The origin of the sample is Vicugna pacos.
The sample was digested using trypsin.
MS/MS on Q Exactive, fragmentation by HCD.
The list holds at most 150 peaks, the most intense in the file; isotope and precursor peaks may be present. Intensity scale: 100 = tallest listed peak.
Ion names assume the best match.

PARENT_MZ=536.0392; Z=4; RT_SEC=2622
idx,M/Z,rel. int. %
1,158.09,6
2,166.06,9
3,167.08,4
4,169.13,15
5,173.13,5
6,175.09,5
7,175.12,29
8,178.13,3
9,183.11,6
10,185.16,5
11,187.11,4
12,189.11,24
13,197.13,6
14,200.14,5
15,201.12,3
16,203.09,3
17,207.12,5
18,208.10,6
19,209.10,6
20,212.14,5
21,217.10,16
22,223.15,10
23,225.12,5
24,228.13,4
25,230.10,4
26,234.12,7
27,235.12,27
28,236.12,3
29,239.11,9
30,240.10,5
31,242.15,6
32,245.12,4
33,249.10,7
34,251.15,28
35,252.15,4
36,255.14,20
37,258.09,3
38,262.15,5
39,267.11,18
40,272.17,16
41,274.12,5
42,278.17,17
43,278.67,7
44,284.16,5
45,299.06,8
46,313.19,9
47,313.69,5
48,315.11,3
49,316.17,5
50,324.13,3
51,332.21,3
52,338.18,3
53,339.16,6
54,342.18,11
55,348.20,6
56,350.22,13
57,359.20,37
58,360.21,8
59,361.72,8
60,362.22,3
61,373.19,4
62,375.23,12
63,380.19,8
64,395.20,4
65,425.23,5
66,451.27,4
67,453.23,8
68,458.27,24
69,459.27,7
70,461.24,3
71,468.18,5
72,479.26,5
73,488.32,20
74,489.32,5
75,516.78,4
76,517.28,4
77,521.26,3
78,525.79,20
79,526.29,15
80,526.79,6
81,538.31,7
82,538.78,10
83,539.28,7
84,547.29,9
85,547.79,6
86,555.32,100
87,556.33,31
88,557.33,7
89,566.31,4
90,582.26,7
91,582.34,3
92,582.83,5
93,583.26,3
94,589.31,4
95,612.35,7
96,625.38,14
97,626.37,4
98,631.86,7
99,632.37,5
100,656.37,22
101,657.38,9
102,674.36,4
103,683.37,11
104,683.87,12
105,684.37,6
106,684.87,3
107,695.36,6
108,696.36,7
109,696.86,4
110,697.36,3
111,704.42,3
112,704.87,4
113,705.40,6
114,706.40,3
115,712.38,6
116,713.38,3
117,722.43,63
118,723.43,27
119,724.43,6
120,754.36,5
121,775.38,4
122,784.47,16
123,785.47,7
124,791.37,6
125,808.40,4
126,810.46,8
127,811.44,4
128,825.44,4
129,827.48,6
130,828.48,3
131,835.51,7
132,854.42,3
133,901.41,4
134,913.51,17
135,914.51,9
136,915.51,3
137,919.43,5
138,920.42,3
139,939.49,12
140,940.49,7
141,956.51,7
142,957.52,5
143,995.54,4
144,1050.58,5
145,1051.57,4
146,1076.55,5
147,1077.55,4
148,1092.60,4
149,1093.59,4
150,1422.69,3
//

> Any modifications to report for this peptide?
Yes, the peptide bears carbamidomethylation on C12.

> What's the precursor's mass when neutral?
Take the m/z, subtract 1.00728, multiply what remains by 4, and you get 2140.128 Da.

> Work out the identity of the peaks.
158.09 y1-NH3, 175.12 y1, 225.12 b2-NH3, 242.15 b2, 245.12 y2-NH3, 262.15 y2, 313.19 y5^2, 313.69 y5^2 isotope, 315.11 int GPC[Carbamidomethyl], 324.13 int HAD, 348.20 int LPH, 350.22 int VLH, 361.72 y6^2, 362.22 y6^2 isotope, 375.23 y3, 451.27 b4-H2O, 488.32 y4, 489.32 y4 isotope, 625.38 y5, 704.42 y6-H2O, 705.40 y6-NH3, 706.40 y6-NH3 isotope, 722.43 y6, 723.43 y6 isotope, 724.43 y6 2nd isotope, 835.51 y7, 995.54 y8, 1092.60 y9

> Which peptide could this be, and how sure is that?
LQQVLHADSGPC[Carbamidomethyl]LPHLLSR
How sure: 99%

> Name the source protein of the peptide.
Alpha-2-antiplasmin isoform X1 (SERPINF2, A0A6J0AV35), residues 132 to 150.

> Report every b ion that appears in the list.
b2.